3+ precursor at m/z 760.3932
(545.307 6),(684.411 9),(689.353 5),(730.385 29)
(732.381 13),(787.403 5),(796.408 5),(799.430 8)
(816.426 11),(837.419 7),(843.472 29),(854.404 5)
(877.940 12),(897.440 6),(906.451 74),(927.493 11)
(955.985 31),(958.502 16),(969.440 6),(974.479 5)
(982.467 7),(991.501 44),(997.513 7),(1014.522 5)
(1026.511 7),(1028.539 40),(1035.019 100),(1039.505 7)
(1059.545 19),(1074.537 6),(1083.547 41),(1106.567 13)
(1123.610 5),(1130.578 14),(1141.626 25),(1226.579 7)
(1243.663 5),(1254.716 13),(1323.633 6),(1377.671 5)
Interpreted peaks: none made
Proposed peptide: none found
Neutral mass: 2278.158 Da

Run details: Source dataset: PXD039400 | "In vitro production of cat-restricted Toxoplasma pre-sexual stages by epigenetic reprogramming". The study's record names Homo sapiens and Toxoplasma gondii RH. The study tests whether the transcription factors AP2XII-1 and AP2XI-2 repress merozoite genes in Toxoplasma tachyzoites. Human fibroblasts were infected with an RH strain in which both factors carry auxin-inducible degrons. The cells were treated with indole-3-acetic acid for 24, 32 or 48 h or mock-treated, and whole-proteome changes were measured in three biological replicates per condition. The sample: strain: RH AP2XII-1 mAID / AP2XI-2 mAID; material: infected human foreskin fibroblast cells; genotype: AP2XII-1 and AP2XI-2 conditional double knockdown (auxin-inducible degron); treatment: indole-3-acetic acid (AP2 depletion); time: 48 h; medium: DMEM with 10% fetal bovine serum. Digestion of the proteins employed trypsin. The measurements were made on Q Exactive HF.